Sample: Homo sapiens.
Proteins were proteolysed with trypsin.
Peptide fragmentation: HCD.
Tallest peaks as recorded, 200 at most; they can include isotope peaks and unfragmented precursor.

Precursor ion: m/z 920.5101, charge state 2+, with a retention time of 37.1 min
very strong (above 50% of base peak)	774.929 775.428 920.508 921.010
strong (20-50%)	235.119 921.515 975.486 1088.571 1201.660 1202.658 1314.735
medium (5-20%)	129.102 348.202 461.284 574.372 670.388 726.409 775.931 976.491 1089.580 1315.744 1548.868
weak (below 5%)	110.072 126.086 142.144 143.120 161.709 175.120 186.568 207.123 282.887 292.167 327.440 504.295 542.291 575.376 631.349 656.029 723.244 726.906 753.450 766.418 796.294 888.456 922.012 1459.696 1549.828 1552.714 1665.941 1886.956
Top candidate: YKPHILLSQENTQIR - firm, 99%
Mods: none
Formula: C82H134N24O24
Error: +2.9 ppm
Share of listed intensity explained: 89%
Observed mass: 1839.006 Da
Residues the ladder does not order: Y1-K2, Q9-E10, N11-I14
Annotation:
110.072	immonium H
175.120	y1
207.123	internal-PH-CO
235.119	internal-PH
292.167	b2
348.202	internal-PHI
574.372	internal-PHILL
575.376	internal-PHILL M+1
631.349	y5
726.409	y12++
726.906	y12++ M+1
766.418	y13-NH3++
774.929	y13++
775.428	y13++ M+1
775.931	y13++ M+2
888.456	y7
920.508	precursor++
921.010	precursor++ M+1
921.515	precursor++ M+2
922.012	precursor++ M+3
975.486	y8
976.491	y8 M+1
1088.571	y9
1089.580	y9 M+1
1201.660	y10
1202.658	y10 M+1
1314.735	y11
1315.744	y11 M+1
1548.868	y13